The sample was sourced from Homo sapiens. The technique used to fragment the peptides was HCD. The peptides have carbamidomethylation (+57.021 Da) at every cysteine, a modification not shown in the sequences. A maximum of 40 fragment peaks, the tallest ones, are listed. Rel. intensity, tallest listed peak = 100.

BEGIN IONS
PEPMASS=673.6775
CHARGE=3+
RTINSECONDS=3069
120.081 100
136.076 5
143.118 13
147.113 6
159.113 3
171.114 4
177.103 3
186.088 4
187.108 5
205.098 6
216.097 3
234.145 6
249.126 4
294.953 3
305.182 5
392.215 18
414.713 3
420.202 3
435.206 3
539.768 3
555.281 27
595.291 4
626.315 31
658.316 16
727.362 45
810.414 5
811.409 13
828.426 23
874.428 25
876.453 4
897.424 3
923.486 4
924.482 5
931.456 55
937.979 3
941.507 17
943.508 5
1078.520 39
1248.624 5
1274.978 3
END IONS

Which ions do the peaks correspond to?
147.113  y(1) +K
234.145  y(2) +S
305.182  y(3) +A
392.215  y(4) +S
555.281  y(5) +Y
626.315  y(6) +A
727.362  y(7) +T
874.428  y(8) +F
931.456  y(9) +G
1078.520  y(10) +F
539.768  y(10)(2+)
1248.624  y(12) +GL
187.108  b(2) +VS
658.316  b(7)
828.426  b(9) +LG
941.507  b(10) +L
810.414  b(9)-H2O
924.482  b(10)-NH3
159.113  a(2)
143.118  int(LG-CO)
171.114  int(LG)
177.103  int(FG-CO)
186.088  int(GQ)
205.098  int(FG)
216.097  int(SQ)
249.126  int(FT)
120.081  Imm-F
136.076  Imm-Y

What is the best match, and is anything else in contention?
VSSQAGQLGLFGFTAYSASK 0.99

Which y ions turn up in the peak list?
y1, y2, y3, y4, y5, y6, y7, y8, y9, y10 and y12.